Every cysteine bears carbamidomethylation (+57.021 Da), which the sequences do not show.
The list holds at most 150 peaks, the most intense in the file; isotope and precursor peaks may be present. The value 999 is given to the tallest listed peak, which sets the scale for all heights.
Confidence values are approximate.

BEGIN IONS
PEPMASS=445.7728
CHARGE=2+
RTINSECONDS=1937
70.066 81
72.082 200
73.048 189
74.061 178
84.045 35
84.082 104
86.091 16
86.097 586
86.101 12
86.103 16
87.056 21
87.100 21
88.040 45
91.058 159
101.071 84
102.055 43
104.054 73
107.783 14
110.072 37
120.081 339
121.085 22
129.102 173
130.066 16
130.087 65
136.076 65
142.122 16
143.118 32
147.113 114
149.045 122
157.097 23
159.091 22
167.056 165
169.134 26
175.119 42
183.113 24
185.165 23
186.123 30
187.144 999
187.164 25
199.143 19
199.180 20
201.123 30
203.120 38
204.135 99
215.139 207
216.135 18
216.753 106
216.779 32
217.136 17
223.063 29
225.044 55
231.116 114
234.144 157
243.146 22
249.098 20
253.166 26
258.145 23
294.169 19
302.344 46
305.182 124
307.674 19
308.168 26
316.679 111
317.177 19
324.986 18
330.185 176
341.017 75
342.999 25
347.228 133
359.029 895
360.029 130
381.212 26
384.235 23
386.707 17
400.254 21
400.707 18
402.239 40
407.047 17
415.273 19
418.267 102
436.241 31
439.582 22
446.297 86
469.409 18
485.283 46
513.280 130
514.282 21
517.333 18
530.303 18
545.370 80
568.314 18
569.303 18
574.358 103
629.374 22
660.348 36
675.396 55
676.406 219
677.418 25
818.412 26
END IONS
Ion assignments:
147.113 y1
234.144 y2
347.228 y3
545.370 y5
676.406 y6
215.139 b2
129.102 y1-H2O
130.087 y1-NH3
216.135 y2-H2O
74.061 a1
187.144 a2
330.185 int(MVV)
72.082 Imm-V
84.082 Imm-K-NH3
86.097 Imm-L/I
104.054 Imm-M
Top candidate: TLMVVISK, probability 99%
Mods: none | Molecular formula: C40H75N9O11S | Calculated mass: 889.5307 Da | From protein: Glucose-6-phosphate isomerase (QR46_3070, A0A132NS95) | Species: Giardia duodenalis | Neutral mass: 889.531 Da | Stretches of unproven order: T1-L2
Probably mixed in: LRNEFTGVLTGK (3+), giving y2 204.135, y3 305.182, b3 384.235, y4 418.267, b4 513.280, y5 517.333, y6 574.358, b5 660.348, b7 818.412

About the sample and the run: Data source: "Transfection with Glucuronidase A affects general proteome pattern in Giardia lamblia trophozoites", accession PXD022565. Sample species: Giardia duodenalis assemblage B. Sample conditions: strain: WBC6; material: trophozoites; genotype: wild type (untransfected); medium: modified TYI-S-33. Protein digestion was performed with trypsin. Instrument: Q Exactive HF, HCD.